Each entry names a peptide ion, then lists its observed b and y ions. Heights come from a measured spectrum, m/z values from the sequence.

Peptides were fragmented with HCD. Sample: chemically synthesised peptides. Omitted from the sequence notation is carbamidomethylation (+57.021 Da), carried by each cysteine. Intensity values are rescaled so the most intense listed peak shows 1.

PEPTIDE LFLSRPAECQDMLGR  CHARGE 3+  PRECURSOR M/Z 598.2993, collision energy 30
175.119;0.030 = y1+ / 232.140;0.020 = y2+ / 261.160;0.140 = b2+ / 345.224;0.020 = y3+ / 476.265;0.070 = y4+ / 588.760;0.020 = y10++ / 591.292;0.050 = y5+ / 617.377;0.010 = b5+ / 666.811;0.020 = y11++ / 710.327;0.260 = y12++
719.350;0.020 = y6+ / 766.869;1.000 = y13++ / 840.403;0.330 = y14++ / 879.381;0.020 = y7+ / 1176.514;0.030 = y10+

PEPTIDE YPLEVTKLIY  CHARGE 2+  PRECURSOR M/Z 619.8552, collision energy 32
182.081;0.600 = y1+ / 261.123;0.590 = b2+ / 295.165;0.580 = y2+ / 374.207;0.150 = b3+ / 472.776;0.210 = b8++ / 503.250;0.260 = b4+ / 529.318;0.230 = b9++ / 536.344;0.180 = y4+ / 538.324;1.000 = y9++ / 602.318;0.200 = b5+
637.392;0.220 = y5+ / 703.366;0.120 = b6+ / 736.460;0.240 = y6+ / 831.461;0.390 = b7+ / 865.503;0.540 = y7+ / 944.545;0.580 = b8+ / 978.587;0.420 = y8+ / 1057.629;0.140 = b9+ / 1075.640;0.110 = y9+

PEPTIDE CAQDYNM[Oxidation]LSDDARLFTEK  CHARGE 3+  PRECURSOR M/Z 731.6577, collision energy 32
147.113;0.379 = y1+ / 232.075;1.000 = b2+ / 276.155;0.190 = y2+ / 360.134;0.466 = b3+ / 377.203;0.259 = y3+ / 432.751;0.345 = y7++ / 475.161;0.276 = b4+ / 490.264;0.138 = y8++ / 524.271;0.121 = y4+ / 591.293;0.345 = y10++
637.356;0.052 = y5+ / 638.224;0.052 = b5+ / 647.836;0.224 = y11++ / 721.353;0.259 = y12++ / 778.375;0.500 = y13++ / 859.906;0.535 = y14++ / 864.494;0.362 = y7+ / 917.420;0.517 = y15++ / 979.521;0.224 = y8+ / 981.449;0.466 = y16++
1016.968;0.172 = y17++ / 1094.548;0.155 = y9+ / 1181.580;0.535 = y10+ / 1294.664;0.207 = y11+

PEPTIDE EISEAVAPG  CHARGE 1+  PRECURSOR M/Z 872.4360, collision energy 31
173.092;0.770 = y2+ / 243.134;0.710 = b2+ / 244.129;0.530 = y3+ / 330.166;0.330 = b3+ / 459.209;0.310 = b4+ / 530.246;1.000 = b5+ / 629.314;0.480 = b6+ / 700.351;0.230 = b7+

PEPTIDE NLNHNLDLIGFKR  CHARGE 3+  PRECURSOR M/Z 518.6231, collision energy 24
175.119;0.056 = y1+ / 228.134;0.194 = b2+ / 254.156;0.167 = y4++ / 310.698;0.194 = y5++ / 367.240;0.278 = y6++ / 411.199;0.194 = b7++ / 450.282;0.083 = y3+ / 467.741;0.111 = b8++ / 507.304;1.000 = y4+ / 524.283;0.028 = b9++
538.317;0.083 = y9++ / 593.279;0.056 = b5+ / 606.846;0.250 = y10++ / 620.388;0.306 = y5+ / 663.867;0.611 = y11++ / 706.363;0.056 = b6+ / 720.410;0.056 = y12++ / 733.472;0.111 = y6+ / 821.390;0.417 = b7+ / 848.499;0.056 = y7+
934.474;0.444 = b8+ / 1047.558;0.028 = b9+

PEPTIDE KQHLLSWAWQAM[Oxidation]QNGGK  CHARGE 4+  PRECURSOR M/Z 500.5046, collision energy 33
131.081;0.014 = y3++ / 147.113;0.324 = y1+ / 204.134;0.169 = y2+ / 254.156;0.085 = b4++ / 257.161;0.099 = b2+ / 261.156;0.437 = y3+ / 310.698;0.155 = b5++ / 325.650;0.113 = y6++ / 354.214;0.014 = b6++ / 361.169;0.042 = y7++
375.199;0.634 = y4+ / 384.210;0.099 = b9+++ / 394.220;0.366 = b3+ / 447.253;0.366 = b7++ / 482.772;0.986 = b8++ / 503.257;0.493 = y5+ / 507.304;0.338 = b4+ / 575.811;0.282 = b9++ / 620.388;0.253 = b5+ / 639.841;0.127 = b10++
650.293;0.690 = y6+ / 675.359;0.099 = b11++ / 707.420;0.197 = b6+ / 721.330;1.000 = y7+ / 849.388;0.113 = y8+ / 893.499;0.155 = b7+ / 964.536;0.578 = b8+ / 1150.616;0.042 = b9+